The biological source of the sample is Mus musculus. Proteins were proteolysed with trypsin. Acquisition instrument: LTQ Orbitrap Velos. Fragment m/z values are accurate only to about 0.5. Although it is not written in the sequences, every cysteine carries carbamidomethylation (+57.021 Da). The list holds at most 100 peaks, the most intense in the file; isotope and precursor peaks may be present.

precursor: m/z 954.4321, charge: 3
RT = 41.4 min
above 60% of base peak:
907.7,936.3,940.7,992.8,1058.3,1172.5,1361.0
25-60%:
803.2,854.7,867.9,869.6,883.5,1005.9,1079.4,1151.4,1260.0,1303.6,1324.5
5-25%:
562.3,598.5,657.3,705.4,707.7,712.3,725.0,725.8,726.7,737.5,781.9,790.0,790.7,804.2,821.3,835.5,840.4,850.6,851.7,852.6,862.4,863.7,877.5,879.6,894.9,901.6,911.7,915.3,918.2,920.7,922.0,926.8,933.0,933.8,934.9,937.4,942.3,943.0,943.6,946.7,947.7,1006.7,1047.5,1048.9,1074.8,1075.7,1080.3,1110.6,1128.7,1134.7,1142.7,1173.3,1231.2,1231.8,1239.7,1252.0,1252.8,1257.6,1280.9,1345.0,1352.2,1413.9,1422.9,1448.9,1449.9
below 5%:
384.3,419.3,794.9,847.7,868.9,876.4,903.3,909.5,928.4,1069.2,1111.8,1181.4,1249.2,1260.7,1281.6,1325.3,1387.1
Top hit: VDSGCWM(+15.99)LYERPNYQGYQYFLR (0.99)
Modified residues: oxidation on M7 | Precursor mass error: +0.2 ppm | Backbone bonds with an ion: 11 of 21 | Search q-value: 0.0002 | Protein: Gamma-crystallin A (Cryga, P04345) | Residues: 38-59
Matched peaks: 598.5 (y4), 705.4 (b6), 725.0 (y11 2+), 803.2 (y12 2+), 883.5 (y20 3+), 946.7 (y7), 947.7 (y7 13C), 1005.9 (y15 2+), 1079.4 (y16 2+), 1128.7 (b9), 1172.5 (y17 2+), 1252.0 (y18 2+), 1257.6 (b10), 1280.9 (y19 2+), 1324.5 (y20 2+), 1448.9 (y11), 1449.9 (y11 13C)